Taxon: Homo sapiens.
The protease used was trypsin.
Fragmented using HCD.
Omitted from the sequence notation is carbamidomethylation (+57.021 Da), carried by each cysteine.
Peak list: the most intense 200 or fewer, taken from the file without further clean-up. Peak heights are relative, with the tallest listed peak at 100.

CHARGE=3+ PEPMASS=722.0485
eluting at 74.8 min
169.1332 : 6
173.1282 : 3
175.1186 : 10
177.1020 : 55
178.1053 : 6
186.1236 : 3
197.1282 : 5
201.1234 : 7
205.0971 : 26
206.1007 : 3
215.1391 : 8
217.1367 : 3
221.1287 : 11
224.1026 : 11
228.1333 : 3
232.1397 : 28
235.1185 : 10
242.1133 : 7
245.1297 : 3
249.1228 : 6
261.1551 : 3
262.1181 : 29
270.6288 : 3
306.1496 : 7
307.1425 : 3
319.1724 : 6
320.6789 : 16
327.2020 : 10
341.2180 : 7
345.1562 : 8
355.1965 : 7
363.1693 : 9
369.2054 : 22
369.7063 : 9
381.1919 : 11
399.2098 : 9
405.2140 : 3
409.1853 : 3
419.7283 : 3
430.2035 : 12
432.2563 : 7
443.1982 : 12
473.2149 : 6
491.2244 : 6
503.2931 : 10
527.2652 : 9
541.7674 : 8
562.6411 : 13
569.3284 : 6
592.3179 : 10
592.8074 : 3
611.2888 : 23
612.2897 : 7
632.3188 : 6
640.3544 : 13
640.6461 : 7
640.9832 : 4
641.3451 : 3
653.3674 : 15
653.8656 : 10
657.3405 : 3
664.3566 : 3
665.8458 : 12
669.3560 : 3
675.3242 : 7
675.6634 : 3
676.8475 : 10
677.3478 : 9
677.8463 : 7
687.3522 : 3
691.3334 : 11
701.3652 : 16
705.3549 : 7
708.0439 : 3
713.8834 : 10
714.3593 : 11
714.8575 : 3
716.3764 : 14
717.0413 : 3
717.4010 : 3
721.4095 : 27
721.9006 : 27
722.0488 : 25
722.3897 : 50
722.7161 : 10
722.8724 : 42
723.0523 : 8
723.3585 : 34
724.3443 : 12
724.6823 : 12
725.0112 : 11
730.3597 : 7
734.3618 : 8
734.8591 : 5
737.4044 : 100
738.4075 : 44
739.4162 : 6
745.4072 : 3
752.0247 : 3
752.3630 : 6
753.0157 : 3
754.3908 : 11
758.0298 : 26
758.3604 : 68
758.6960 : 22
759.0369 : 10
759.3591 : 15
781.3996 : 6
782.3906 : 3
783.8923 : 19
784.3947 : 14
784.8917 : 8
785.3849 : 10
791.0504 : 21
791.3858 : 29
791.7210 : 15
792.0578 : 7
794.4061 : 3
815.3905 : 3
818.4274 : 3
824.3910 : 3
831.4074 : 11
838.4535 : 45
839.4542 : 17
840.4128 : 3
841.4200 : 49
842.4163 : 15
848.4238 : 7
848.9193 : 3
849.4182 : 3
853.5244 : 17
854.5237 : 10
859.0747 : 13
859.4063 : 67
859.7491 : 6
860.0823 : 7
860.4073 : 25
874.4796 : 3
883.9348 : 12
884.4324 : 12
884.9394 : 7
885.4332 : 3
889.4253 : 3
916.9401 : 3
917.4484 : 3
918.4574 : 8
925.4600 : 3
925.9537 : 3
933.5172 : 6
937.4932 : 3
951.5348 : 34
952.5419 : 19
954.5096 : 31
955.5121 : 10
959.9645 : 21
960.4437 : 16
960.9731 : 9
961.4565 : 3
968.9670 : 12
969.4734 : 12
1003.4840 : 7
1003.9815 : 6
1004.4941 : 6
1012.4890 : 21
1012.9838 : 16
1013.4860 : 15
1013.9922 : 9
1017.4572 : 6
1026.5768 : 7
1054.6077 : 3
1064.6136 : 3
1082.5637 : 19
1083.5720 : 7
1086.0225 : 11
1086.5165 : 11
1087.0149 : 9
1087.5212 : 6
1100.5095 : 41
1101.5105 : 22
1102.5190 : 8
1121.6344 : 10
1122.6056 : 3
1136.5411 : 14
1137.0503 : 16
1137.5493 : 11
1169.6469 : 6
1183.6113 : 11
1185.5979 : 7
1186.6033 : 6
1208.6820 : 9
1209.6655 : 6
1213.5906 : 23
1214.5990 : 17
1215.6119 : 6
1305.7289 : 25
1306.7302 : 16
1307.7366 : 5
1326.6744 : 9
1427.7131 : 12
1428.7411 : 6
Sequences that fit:
- (+43.01)-RDQPAFTPSGILTPHALGSR 99%
Mods: carbamylation on the N-terminus | Molecular formula: C94H150N30O29 | Precursor mass error: +2.4 ppm | Matched intensity: 45% | Protein: 5'-3' exoribonuclease 2 (XRN2, Q9H0D6) | Location: 427-446 | Taxon: Homo sapiens | Precursor neutral mass: 2163.124 Da
Assigned peaks:
175.12	y1
197.13	int LT-H2O
215.14	int LT
221.13	int FT-CO
224.10	int PSG-H2O
235.12	int PH
242.11	int PSG
249.12	int FT
262.12	b4-NH3 2+
270.63	b4 2+
306.15	b5 2+
319.17	y3
320.68	y6 2+
355.20	int PSGI
369.21	y7 2+
369.71	y7 2+ isotope
419.73	y8 2+
430.20	b7 2+
432.26	y4
443.20	b3
503.29	y5
569.33	int PSGILT
611.29	b5
612.29	b5 isotope
640.35	y6
653.37	y13 2+
653.87	y13 2+ isotope
705.35	b13-H2O 2+
714.36	b13 2+
714.86	b13 2+ isotope
716.38	precursor-NH3 3+
722.05	precursor 3+
722.39	precursor 3+ isotope
730.36	a6
737.40	y7
738.41	y7 isotope
739.42	y7 2nd isotope
754.39	b14-NH3 2+
758.36	b6
759.36	b6 isotope
831.41	a7
838.45	y8
839.45	y8 isotope
859.41	b7
860.41	b7 isotope
933.52	y9-H2O
951.53	y9
952.54	y9 isotope
1064.61	y10
1082.56	precursor 2+
1100.51	b10
1101.51	b10 isotope
1102.52	b10 2nd isotope
1121.63	y11
1185.60	a11
1186.60	a11 isotope
1208.68	y12
1213.59	b11
1214.60	b11 isotope
1215.61	b11 2nd isotope
1305.73	y13
1306.73	y13 isotope
1307.74	y13 2nd isotope
1326.67	b12
1427.71	b13